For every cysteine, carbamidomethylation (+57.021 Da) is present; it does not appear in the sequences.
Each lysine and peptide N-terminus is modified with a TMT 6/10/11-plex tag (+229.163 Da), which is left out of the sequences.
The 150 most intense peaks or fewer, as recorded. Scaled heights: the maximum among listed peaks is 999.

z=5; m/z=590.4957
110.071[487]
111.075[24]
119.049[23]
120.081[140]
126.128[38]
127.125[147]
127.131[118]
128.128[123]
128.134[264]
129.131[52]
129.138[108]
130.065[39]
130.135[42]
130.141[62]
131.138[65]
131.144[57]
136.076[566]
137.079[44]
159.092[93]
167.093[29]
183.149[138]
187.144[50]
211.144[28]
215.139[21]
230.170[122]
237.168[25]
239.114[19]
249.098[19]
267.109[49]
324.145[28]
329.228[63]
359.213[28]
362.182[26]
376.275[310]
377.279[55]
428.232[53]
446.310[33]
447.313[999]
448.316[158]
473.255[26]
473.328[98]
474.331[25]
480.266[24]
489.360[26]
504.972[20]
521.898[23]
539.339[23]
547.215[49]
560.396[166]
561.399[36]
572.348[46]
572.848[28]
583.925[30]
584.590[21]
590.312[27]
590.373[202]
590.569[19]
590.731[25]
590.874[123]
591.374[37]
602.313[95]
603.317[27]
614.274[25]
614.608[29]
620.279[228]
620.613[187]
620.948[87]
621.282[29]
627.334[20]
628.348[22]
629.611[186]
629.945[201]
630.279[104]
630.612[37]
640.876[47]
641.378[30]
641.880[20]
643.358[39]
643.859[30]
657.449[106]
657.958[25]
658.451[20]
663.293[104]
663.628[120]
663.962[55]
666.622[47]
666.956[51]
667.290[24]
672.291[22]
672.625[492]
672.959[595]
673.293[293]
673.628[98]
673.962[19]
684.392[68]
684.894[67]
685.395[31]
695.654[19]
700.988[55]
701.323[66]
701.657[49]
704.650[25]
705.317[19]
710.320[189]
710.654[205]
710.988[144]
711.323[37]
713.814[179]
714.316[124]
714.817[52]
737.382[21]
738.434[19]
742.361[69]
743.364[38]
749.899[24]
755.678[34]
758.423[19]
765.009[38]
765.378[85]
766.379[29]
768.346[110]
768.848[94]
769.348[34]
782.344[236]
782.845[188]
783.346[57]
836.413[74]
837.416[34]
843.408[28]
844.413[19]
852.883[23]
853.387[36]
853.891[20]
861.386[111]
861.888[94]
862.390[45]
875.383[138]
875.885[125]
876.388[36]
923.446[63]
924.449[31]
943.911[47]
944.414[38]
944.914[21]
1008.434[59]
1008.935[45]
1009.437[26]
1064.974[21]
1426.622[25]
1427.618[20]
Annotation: y1 at 376.275, y2 at 447.313, y3 at 560.396, y4 at 657.449, y4^2 at 329.228, b1 at 359.213, b3 at 602.313, b4 at 765.378, b5 at 836.413, b6 at 923.446, b11 at 1426.622, b11^2 at 713.814, b12^2 at 782.344, b12^3 at 521.898, b13^2 at 875.383, b13^3 at 583.925, b14^2 at 943.911, b14^3 at 629.611, b15^2 at 1008.434, b15^3 at 672.625, b16^2 at 1064.974, b16^3 at 710.320, y9-H2O^2 at 684.392, a4 at 737.382, int(PI-CO) at 183.149, int(PI) at 211.144, int(HE-CO) at 239.114, int(HE-H2O) at 249.098, int(HE) at 267.109, int(HW) at 324.145, H immonium at 110.071, Y immonium at 136.076, W immonium at 159.092, intact tag at 230.170, reporter at 126.128, reporter at 127.125, reporter at 127.131, reporter at 128.128, reporter at 128.134, reporter at 129.131, reporter at 129.138, reporter at 130.135, reporter at 130.141, reporter at 131.138, reporter at 131.144, H immonium 13C at 111.075, Y immonium 13C at 137.079, y1 13C at 377.279, y2 13C at 448.316, y3 13C at 561.399, b3 13C at 603.317, b14^3 13C at 629.945, b14^3 13C2 at 630.279, b14^3 13C3 at 630.612, y4 13C at 658.451, b15^3 13C at 672.959, b15^3 13C2 at 673.293, b15^3 13C3 at 673.628, y9-H2O^2 13C at 684.894, y9-H2O^2 13C2 at 685.395, b16^3 13C at 710.654, b16^3 13C2 at 710.988, b16^3 13C3 at 711.323, b11^2 13C at 714.316, b11^2 13C2 at 714.817, b4 13C at 766.379, b12^2 13C at 782.845, b12^2 13C2 at 783.346, b5 13C at 837.416, b13^2 13C at 875.885, b13^2 13C2 at 876.388, b6 13C at 924.449, b14^2 13C at 944.414, b14^2 13C2 at 944.914, b15^2 13C at 1008.935, b15^2 13C2 at 1009.437, b11 13C at 1427.618
Rank 1: EWGYASHN[Ammonia-loss]GPDHWHELYPIAK - 0.65

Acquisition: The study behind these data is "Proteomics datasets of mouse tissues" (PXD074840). Taxonomy: Mus musculus. Sample conditions: strain: C57BL/6N; sex: male and female mixed in TMT set. The peptides result from digestion with trypsin. Instrument and fragmentation method: Orbitrap Exploris 240, HCD.